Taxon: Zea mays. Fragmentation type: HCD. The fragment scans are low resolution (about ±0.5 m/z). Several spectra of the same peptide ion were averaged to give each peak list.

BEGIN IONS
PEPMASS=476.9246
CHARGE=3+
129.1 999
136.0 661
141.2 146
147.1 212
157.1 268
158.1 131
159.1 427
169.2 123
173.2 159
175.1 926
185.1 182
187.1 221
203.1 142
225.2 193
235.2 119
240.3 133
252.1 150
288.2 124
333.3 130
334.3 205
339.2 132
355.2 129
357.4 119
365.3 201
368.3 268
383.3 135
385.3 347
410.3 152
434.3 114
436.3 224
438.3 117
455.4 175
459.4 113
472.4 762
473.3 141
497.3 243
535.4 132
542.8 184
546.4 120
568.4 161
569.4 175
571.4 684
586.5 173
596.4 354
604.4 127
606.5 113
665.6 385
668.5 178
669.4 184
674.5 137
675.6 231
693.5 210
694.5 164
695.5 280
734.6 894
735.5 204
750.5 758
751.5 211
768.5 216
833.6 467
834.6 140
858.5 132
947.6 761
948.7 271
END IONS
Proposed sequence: VSASHNVYVSPLR (0.99)
Share of listed intensity explained: 52%
Cleavages seen: 12 of 12
Order taken from the database: none
Peak labels:
- 136.0: imm. Y
- 159.1: a2
- 175.1: y1
- 187.1: b2
- 288.2: y2
- 339.2: b7-18^2
- 385.3: y3
- 455.4: y4-17
- 472.4: y4
- 473.3: y4 isotope
- 542.8: y9^2
- 571.4: y5
- 586.5: y10^2
- 596.4: b6
- 665.6: y12^2
- 695.5: b7
- 734.6: y6
- 735.5: y6 isotope
- 833.6: y7
- 834.6: y7 isotope
- 858.5: b8
- 947.6: y8
- 948.7: y8 isotope